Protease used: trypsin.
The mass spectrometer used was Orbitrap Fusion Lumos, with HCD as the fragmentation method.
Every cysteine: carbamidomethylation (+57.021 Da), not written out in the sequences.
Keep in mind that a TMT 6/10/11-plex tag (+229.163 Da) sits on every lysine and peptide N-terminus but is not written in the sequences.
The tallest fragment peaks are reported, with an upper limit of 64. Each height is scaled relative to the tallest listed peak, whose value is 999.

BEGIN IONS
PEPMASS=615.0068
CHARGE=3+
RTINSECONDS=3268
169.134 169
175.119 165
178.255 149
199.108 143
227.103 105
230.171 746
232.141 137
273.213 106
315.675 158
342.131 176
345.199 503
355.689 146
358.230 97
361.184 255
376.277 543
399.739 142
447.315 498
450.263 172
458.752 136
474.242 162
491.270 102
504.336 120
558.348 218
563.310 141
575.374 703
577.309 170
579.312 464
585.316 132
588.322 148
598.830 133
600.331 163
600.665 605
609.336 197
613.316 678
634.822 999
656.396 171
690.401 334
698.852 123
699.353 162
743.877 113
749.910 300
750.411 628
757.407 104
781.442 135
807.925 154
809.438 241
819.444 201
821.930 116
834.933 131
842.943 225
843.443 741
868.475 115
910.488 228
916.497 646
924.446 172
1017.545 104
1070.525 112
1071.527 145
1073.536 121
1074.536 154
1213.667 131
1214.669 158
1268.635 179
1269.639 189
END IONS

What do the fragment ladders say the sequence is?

Since the precursor at m/z 615.0068 has charge 3+, its neutral mass is 1841.999 Da.

y ions: C-terminus first, starting mass water plus a proton (19.018):
y1 376.277: +357.259 = K(+229.16)
y2 447.315: +71.038 = A
y3 575.374: +128.059 = Q
y4 690.401: +115.027 = D
y5 819.444: +129.043 = E
y6 916.497: +97.053 = P
y7 1017.545: +101.048 = T
y9 1213.667: +196.122 = possibly P + V
From the final y ion to the full peptide (MH+): 629.34 = an unread stretch

b series, read from the N-terminus, beginning at a proton (1.007):
b1 345.199: +344.192 = D with the terminal +229.16
b2 474.242: +129.043 = E
b? 1268.635: +794.393 = an unread stretch
Whole peptide (MH+, less water) minus the last b ion: 556.36 = an unread stretch

The complement of y 1213.667 lies 156.10 from b 474.242: R

So far the sequence reads DER[gap 196.122]TPEDQAK, with masses in place of the unread parts.

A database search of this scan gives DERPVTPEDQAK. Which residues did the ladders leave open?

196.122: PV, 196.121 by calculation
Total: 1841.989 Da calculated, 1841.999 Da from the precursor.

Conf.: 0.99
Fragment ions:
m/z 199.108: internal TP
m/z 227.103: internal PE
m/z 230.171: intact tag
m/z 315.675: b3^2
m/z 342.131: internal PED
m/z 345.199: b1
m/z 355.689: b4-NH3^2
m/z 376.277: y1
m/z 447.315: y2
m/z 458.752: y6^2
m/z 474.242: b2
m/z 558.348: y3-NH3
m/z 575.374: y3
m/z 577.309: b8^2
m/z 598.830: y9-NH3^2
m/z 609.336: p-NH3^3
m/z 613.316: b3-NH3
m/z 634.822: b9^2
m/z 690.401: y4
m/z 698.852: b10^2
m/z 699.353: b10^2 13C
m/z 749.910: y11^2
m/z 809.438: b5-NH3
m/z 819.444: y5
m/z 910.488: b6-NH3
m/z 916.497: y6
m/z 1017.545: y7
m/z 1213.667: y9
m/z 1214.669: y9 13C
m/z 1268.635: b9
m/z 1269.639: b9 13C